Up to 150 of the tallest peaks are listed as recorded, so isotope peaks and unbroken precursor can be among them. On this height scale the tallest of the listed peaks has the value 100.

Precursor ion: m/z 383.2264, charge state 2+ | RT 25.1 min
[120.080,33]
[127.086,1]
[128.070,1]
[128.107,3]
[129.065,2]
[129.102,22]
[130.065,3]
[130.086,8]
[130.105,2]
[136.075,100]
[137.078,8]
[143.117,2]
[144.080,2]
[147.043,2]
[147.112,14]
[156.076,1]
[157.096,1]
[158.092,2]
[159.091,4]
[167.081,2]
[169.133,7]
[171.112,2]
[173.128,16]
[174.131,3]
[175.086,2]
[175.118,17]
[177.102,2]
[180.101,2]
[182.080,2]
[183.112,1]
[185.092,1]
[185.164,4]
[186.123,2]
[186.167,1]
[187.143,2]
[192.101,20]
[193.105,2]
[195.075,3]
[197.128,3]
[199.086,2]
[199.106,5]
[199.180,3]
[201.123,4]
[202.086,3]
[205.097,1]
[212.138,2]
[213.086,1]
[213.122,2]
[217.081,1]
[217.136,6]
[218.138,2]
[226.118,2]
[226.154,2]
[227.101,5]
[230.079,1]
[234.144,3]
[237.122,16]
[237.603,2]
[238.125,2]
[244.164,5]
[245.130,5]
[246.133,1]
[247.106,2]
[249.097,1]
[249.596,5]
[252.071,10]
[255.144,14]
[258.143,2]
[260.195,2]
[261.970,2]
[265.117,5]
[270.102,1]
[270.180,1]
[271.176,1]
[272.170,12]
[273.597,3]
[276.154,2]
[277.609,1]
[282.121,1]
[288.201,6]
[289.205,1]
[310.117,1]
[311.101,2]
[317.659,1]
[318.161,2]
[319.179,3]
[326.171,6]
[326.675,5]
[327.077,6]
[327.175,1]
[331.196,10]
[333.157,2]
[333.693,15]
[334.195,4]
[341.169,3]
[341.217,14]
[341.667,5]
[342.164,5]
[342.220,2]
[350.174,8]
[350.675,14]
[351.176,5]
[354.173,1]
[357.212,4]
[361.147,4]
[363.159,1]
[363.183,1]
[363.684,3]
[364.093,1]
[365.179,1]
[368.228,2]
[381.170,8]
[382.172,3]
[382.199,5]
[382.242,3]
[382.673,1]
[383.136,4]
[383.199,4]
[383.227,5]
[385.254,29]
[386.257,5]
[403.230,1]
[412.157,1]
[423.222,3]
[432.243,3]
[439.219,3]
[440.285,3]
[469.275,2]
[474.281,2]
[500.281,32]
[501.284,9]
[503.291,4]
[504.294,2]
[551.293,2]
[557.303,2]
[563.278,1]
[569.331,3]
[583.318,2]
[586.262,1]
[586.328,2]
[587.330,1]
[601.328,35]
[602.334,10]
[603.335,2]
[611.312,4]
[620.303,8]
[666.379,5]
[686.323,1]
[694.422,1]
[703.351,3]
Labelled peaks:
147.11,y1
244.16,y2
341.22,y3
440.29,y4
569.33,y5
666.38,y6
333.69,y6++
197.13,b2
326.17,b3
129.10,y1-H2O
130.09,y1-NH3
226.15,y2-H2O
601.33,b6-H2O
169.13,a2
383.23,parent++
130.11,y1-H2O M+1
327.18,b3 M+1
334.20,y6++ M+1
342.22,y3 M+1
602.33,b6-H2O M+1
603.34,b6-H2O M+2
Peptide call: VPEVPPK, near certain, 99%
Mods: none; Backbone bonds with an ion: 6 of 6; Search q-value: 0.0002; From protein: Titin (Ttn, A2ASS6); Location: 11871-11877; Taxon: Mus musculus; Order not fixed by the main ion series: none

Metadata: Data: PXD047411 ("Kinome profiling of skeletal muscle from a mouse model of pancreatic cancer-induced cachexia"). The biological material was derived from Mus musculus. Sample details: strain: C57BL/6J; material: quadriceps muscle; extract: multiplexed kinase inhibitor bead enrichment. The peptides come from proteins digested with trypsin. Instrument and fragmentation method: Q Exactive HF, HCD.